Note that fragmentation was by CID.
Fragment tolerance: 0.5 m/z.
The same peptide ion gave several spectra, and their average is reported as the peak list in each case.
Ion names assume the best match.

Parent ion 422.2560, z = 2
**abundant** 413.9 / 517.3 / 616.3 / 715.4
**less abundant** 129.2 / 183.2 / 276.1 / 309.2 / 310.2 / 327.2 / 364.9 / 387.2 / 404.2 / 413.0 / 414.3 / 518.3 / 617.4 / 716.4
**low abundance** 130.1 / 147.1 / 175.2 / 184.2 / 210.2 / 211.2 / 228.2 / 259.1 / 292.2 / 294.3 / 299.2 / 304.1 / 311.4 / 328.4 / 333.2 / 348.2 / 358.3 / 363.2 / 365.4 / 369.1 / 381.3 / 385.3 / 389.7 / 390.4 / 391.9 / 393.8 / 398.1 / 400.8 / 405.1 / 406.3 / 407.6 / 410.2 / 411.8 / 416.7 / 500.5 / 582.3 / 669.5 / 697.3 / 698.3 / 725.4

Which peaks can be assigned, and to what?
517.3	y5
616.3	y6
715.4	y7
413.0	parent-H2O^2
716.4	y7+i
518.3	y5+i
327.2	b3
617.4	y6+i
309.2	b3-H2O
211.2	b2-NH3
259.1	y5^2
228.2	b2
210.2	b2-H2O
299.2	a3

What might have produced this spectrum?
1. KVVPSSAR - 99%